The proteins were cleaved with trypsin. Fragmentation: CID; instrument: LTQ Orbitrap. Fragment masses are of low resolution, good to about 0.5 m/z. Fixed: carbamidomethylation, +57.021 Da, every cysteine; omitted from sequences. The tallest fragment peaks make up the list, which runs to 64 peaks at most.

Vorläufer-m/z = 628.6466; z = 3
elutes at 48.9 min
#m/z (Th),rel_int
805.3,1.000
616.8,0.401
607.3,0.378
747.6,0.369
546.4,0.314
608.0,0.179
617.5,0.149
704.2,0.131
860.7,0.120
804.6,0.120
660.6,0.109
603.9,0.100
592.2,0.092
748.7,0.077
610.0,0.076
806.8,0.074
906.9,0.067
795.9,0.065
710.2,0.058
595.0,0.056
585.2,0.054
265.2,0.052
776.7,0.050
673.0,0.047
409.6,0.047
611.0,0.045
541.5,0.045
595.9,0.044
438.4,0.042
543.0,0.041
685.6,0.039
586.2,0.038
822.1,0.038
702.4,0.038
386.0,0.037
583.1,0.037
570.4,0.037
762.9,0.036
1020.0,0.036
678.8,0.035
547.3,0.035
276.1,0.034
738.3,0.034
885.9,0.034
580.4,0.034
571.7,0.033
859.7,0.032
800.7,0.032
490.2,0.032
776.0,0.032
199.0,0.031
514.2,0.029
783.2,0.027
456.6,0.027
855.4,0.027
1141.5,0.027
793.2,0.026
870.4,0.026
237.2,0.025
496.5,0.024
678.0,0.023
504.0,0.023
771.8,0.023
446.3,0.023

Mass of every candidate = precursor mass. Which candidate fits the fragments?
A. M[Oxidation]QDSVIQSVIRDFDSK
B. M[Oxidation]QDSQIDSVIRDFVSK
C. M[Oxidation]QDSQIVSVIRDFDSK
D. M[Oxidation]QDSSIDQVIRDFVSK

D = M[Oxidation]QDSSIDQVIRDFVSK. Compare the matched b and y ions: 7 for A, 9 for B, 8 for C and 13 for D.

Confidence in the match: 99%
Peak assignments: 546.4 is y9++, 603.9 is y10++ +D, 660.6 is y11++ +I, 704.2 is y12++ +S, 747.6 is y13++ +S, 805.3 is y14++ +D, 276.1 is b2+ +M[Oxidation]Q, 793.2 is b7+